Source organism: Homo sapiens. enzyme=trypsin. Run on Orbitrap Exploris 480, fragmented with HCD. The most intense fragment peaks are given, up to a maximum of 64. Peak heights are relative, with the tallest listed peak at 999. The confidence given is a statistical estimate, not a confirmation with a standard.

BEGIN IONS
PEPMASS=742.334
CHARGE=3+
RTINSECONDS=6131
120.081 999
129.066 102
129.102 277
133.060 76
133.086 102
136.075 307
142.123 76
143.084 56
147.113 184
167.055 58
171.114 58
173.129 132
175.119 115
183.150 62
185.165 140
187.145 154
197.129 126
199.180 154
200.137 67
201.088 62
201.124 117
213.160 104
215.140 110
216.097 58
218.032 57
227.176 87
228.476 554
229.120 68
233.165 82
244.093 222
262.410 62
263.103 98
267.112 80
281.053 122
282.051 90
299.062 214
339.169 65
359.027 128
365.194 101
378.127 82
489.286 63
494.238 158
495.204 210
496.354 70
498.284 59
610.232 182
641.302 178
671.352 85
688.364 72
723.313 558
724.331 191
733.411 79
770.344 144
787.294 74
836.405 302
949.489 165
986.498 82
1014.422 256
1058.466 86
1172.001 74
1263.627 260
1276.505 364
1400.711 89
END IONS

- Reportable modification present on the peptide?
  Negative.

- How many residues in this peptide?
  Peptide length = 18 residues.

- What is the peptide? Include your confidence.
  * NLHEFEEDFDLIIDNCMK (99%)

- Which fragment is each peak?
  120.081 [imm. F], 129.102 [y1-H2O], 147.113 [y1], 199.180 [LI-CO internal], 200.137 [a2], 201.124 [DL-CO internal], 227.176 [LI internal], 229.120 [DL internal], 263.103 [DF internal], 267.112 [HE internal], 365.194 [b3], 378.127 [DFD internal], 494.238 [b4], 495.204 [y4], 610.232 [y5], 641.302 [b5], 723.313 [y6], 770.344 [b6], 836.405 [y7], 949.489 [y8], 1014.422 [b8], 1276.505 [b10]

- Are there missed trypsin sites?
  None.

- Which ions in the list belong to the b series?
  b3, b4, b5, b6, b8 and b10.

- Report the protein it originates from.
  Bromodomain-containing protein 1 (BRD1, O95696), residues 623 to 640.

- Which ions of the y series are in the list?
  y1, y4, y5, y6, y7 and y8.